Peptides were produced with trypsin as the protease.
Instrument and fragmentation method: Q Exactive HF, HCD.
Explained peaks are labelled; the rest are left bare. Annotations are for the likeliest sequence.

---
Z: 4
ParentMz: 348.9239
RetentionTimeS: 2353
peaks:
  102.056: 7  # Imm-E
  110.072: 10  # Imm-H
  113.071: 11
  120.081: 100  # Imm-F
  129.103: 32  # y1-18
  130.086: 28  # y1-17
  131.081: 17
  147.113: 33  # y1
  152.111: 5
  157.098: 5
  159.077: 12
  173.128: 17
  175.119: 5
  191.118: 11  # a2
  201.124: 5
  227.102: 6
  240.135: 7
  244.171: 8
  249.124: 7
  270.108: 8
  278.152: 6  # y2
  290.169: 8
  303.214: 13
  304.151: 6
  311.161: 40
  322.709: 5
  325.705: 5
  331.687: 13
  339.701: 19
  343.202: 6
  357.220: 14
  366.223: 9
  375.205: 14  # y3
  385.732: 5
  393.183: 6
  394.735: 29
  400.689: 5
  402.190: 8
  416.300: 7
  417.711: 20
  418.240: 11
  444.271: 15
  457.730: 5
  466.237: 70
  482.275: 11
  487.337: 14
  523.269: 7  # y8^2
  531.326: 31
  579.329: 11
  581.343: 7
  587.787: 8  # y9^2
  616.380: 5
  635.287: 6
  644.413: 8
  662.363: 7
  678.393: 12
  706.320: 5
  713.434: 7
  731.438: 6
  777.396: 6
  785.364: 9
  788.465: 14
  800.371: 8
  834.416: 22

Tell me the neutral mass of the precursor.
Multiplying (m/z − 1.00728) by 4 gives a neutral mass of 1391.666 Da.

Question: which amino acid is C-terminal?
It is lysine (K).

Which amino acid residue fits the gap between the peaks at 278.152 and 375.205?
The gap amounts to 97.053; the matching residue is proline (P) at residue mass 97.053.

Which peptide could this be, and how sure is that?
{"AFEETRHFPMK": "99%"}
Probably mixed in: GTVGSILDRK, charge 3, m/z 349.20; its peaks: b2 159.08, y2 303.21, y3 418.24, y4 531.33, y5 644.41, y6 731.44, y7 788.47